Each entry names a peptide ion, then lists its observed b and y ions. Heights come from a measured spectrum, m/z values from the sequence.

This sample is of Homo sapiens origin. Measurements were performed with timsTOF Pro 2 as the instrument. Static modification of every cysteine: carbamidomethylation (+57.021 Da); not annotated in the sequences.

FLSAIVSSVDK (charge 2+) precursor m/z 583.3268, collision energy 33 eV
348.192:35 = b3
361.208:21 = y3
419.229:26 = b4
448.240:27 = y4
532.313:32 = b5
535.272:49 = y5
634.341:56 = y6
718.413:29 = b7
747.425:32 = y7
818.462:31 = y8
905.494:100 = y9
1018.578:27 = y10

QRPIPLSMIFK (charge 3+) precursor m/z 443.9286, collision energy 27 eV
285.167:19 = b2
294.181:17 = y2
296.682:23 = b5^2
353.224:23 = b6^2
382.220:16 = b3
396.740:2 = b7^2
407.265:33 = y3
418.241:14 = y7^2
474.783:2 = y8^2
495.304:100 = b4
538.306:17 = y4
625.338:36 = y5
705.441:8 = b6
738.422:26 = y6
792.473:17 = b7
835.475:22 = y7
948.559:14 = y8

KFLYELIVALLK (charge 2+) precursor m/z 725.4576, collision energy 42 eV
276.171:100 = b2
373.281:32 = y3
389.255:39 = b3
444.318:34 = y4
543.386:58 = y5
552.318:36 = b4
656.471:64 = y6
681.361:97 = b5
769.555:71 = y7
794.445:51 = b6
898.597:71 = y8
907.529:77 = b7
1006.597:27 = b8
1061.661:43 = y9
1077.634:54 = b9
1174.745:67 = y10
1190.718:26 = b10
1321.813:35 = y11